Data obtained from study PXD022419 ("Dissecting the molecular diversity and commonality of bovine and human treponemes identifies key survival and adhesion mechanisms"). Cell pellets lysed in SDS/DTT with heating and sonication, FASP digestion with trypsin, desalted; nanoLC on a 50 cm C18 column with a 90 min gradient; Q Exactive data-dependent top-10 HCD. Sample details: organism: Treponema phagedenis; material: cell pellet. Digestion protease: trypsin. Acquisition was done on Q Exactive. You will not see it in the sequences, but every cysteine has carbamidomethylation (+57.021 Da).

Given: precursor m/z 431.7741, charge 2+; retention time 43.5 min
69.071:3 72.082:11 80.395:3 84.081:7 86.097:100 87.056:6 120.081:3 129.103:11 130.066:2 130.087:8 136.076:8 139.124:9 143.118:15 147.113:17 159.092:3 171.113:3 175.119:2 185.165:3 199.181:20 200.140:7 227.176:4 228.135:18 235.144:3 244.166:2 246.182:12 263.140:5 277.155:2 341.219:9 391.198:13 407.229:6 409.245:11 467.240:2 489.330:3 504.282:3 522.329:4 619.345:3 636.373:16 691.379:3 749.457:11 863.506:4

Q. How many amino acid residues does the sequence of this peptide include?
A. Peptide length = 7 residues.

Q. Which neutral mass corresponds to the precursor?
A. 861.534 Da, which is the difference m/z − 1.00728 multiplied by 2.

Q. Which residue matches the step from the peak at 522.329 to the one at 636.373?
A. The gap equals 114.044 and corresponds to asparagine (N), which has a residue mass of 114.043.

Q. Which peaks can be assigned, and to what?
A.
y1 147.113
y2 246.182
y3 409.245
y4 522.329
y5 636.373
y6 749.457
b2 227.176
b3 341.219
y1-H2O 129.103
y1-NH3 130.087
y5-NH3 619.345
a2 199.181
int(LN-CO) 200.140
int(LN) 228.135
int(YV-CO) 235.144
int(YV) 263.140
int(IY) 277.155
int(NIY) 391.198
int(LNIY) 504.282
immonium V 72.082
immonium K-NH3 84.081
immonium L/I 86.097
immonium N 87.056
immonium Y 136.076

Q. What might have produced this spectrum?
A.
* ILNIYVK (0.99)

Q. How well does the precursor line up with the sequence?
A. The calculated m/z comes out at 431.7735, for an error of +1.5 ppm.

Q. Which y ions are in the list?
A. y1, y2, y3, y4, y5 and y6.

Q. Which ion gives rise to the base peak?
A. m/z 86.097, ion immonium L/I, the immonium ion of leucine or isoleucine.

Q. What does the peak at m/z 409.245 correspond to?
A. At m/z 409.245: y3, corresponding to the last 3 residues (YVK), charge 1+.